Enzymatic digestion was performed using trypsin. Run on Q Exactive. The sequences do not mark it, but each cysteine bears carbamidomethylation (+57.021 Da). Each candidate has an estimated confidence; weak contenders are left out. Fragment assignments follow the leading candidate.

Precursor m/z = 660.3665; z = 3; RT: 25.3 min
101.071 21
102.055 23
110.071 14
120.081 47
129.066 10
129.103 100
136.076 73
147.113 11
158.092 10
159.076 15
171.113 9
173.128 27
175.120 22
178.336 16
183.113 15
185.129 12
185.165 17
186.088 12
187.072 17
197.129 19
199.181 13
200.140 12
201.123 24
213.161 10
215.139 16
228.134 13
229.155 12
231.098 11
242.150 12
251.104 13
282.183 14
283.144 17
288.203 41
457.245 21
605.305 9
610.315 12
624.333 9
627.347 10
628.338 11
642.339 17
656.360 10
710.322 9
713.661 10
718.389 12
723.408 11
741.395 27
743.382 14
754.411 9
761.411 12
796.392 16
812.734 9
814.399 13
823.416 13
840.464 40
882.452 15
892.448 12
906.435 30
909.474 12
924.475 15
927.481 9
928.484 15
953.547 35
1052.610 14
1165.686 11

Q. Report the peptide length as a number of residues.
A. It has 18 residues.

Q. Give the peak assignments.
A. 147.11 -> y1, 457.25 -> y3, 627.35 -> y5, 741.40 -> y6, 840.46 -> y7, 953.55 -> y8, 1052.61 -> y9, 187.07 -> b2, 814.40 -> b8, 927.48 -> b9, 129.10 -> y1-H2O, 796.39 -> b8-H2O, 909.47 -> b9-H2O, 159.08 -> a2, 102.06 -> E immonium, 120.08 -> F immonium, 136.08 -> Y immonium

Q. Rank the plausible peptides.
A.
  DAINAETVLVLVNAVYFK | confident, 99%